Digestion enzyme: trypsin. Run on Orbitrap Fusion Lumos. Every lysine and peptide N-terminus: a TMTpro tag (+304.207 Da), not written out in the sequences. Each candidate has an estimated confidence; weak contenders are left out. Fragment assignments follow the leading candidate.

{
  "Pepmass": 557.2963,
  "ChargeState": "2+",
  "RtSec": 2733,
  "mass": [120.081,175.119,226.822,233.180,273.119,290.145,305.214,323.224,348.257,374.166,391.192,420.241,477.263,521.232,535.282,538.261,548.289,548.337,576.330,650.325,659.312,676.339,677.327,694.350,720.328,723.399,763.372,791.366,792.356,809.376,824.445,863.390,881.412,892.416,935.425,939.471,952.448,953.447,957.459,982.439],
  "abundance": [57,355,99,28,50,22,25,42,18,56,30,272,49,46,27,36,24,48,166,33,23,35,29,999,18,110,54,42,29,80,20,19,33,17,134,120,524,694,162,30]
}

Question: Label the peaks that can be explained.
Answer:
- y1, 175.12
- y2, 290.15
- y3, 391.19
- y4, 538.26
- y6, 694.35
- b1, 420.24
- b2, 477.26
- b3, 576.33
- b4, 723.40
- b5, 824.45
- b6, 939.47
- y2-NH3, 273.12
- y3-NH3, 374.17
- y4-NH3, 521.23
- y6-H2O, 676.34
- y6-NH3, 677.33
- a3, 548.34
- p-H2O^2, 548.29
- immonium F, 120.08
- intact tag, 305.21

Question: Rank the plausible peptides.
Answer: N[Deamidated]GVFTDR
Est. probability: 99%
Not ruled out: none

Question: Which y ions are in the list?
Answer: y1, y2, y3, y4 and y6.

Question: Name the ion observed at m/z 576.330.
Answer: You are looking at b3 at m/z 576.330, which corresponds to the first 3 residues (NGV), charge 1+.